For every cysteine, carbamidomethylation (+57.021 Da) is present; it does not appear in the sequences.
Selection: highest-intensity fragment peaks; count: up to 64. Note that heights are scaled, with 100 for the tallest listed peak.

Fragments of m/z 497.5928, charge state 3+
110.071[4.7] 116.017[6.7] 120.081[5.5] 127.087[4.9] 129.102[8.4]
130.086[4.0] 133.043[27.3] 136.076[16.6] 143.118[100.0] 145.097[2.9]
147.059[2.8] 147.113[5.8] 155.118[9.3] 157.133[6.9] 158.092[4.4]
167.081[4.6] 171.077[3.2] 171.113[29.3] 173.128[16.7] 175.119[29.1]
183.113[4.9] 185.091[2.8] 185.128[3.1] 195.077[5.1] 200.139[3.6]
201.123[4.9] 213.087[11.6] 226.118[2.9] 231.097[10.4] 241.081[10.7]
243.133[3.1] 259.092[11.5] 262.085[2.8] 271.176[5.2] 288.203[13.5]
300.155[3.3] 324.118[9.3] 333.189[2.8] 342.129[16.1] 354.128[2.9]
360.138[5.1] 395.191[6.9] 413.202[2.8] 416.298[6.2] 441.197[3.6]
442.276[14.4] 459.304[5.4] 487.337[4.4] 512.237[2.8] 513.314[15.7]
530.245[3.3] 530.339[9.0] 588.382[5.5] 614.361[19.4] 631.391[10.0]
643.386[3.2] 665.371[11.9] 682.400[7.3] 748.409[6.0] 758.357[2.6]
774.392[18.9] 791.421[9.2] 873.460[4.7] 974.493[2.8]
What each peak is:
- y1, 175.119
- immonium C(cam), 133.043
- y2, 288.203
- y3, 416.298
- y6, 748.409
- y5, 588.382
- y2-17, 271.176
- y4, 487.337
- y1-17, 158.092
- y3-17^2+, 200.139
Proposed peptides:
#1 NGLEETVCTAKLR (prob. 0.90)
Modified residues: only the fixed ones | Chemical formula: C61H107N19O22S | Theoretical neutral mass: 1489.7559 Da | Bond coverage: 6 of 12 | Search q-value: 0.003 | Order taken from the database: N1-V7

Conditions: The digest was prepared with trypsin. Fragmentation type: HCD.